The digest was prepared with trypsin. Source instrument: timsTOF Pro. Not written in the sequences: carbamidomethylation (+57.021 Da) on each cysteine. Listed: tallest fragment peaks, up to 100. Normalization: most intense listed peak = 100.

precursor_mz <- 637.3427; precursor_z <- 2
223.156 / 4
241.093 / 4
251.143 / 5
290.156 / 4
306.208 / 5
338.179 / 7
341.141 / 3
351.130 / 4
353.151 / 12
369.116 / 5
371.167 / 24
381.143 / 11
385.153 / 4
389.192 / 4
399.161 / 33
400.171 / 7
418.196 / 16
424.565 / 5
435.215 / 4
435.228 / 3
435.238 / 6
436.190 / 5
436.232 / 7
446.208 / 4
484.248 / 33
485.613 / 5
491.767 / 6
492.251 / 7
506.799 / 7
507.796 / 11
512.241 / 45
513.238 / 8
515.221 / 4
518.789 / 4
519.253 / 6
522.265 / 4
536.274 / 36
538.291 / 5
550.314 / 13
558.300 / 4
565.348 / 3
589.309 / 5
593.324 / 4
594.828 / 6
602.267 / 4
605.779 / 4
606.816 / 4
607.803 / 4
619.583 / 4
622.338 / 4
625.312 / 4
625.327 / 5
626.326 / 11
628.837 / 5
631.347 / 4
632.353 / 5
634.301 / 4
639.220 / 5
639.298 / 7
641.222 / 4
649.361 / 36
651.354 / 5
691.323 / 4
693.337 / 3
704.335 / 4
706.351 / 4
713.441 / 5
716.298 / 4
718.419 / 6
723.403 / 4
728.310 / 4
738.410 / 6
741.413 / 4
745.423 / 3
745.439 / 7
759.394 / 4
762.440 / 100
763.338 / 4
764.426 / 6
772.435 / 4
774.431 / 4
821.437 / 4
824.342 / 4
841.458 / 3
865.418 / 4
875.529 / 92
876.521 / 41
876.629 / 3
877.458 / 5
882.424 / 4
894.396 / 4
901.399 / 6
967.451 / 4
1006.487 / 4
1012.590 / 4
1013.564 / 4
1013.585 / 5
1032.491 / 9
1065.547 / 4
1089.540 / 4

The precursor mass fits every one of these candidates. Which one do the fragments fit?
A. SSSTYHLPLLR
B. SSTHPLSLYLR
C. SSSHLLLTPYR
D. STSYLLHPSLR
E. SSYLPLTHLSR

C
Count of matched b and y ions: 3 for A, 1 for B, 13 for C, 0 for D and 1 for E.

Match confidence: 0.99
Assignments: 338.18 is y2+, 371.17 is a4+, 381.14 is b4-H2O+, 399.16 is b4+, 435.24 is y3+, 484.25 is a5+, 506.80 is y8++, 512.24 is b5+, 519.25 is y4-NH3+, 536.27 is y4+, 550.31 is y9++, 625.33 is b6+, 628.84 is precursor-NH3++, 631.35 is y5-H2O+, 649.36 is y5+, 738.41 is b7+, 745.42 is y6-NH3+, 762.44 is y6+, 821.44 is b8-H2O+, 875.53 is y7+, 1012.59 is y8+, 1013.59 is y8+ isotope